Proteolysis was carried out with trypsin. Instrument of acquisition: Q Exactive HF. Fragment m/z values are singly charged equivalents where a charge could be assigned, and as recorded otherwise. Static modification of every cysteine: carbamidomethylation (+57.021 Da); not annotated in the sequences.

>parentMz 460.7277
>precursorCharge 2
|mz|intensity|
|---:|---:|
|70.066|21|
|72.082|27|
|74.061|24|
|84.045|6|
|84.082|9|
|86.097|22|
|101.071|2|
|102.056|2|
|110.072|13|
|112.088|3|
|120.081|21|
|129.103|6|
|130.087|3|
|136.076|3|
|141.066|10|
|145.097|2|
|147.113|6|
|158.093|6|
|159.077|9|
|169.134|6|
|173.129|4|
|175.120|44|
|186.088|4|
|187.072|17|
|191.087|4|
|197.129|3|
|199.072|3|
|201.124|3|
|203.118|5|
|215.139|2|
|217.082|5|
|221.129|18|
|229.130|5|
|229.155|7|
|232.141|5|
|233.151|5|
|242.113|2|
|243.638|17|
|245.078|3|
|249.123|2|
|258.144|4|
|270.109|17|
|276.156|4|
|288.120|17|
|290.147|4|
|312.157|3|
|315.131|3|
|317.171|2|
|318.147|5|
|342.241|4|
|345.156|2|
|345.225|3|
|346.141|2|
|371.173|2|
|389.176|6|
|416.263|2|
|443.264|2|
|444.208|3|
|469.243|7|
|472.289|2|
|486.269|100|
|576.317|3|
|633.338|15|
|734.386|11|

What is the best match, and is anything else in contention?
ADTFPVDR
Match confidence: 99%

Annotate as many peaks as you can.
imm. P 70.07 | imm. V 72.08 | imm. T 74.06 | imm. R-NH3 112.09 | imm. F 120.08 | y1-NH3 158.09 | a2 159.08 | internal PV-CO 169.13 | y1 175.12 | b2 187.07 | internal PV 197.13 | internal DT-H2O 199.07 | internal DT 217.08 | internal TF-CO 221.13 | y4++ 243.64 | internal TF 249.12 | b3-H2O 270.11 | b3 288.12 | y2 290.15 | internal PVD 312.16 | y5++ 317.17 | y4-NH3 469.24 | y4 486.27 | y5 633.34 | y6 734.39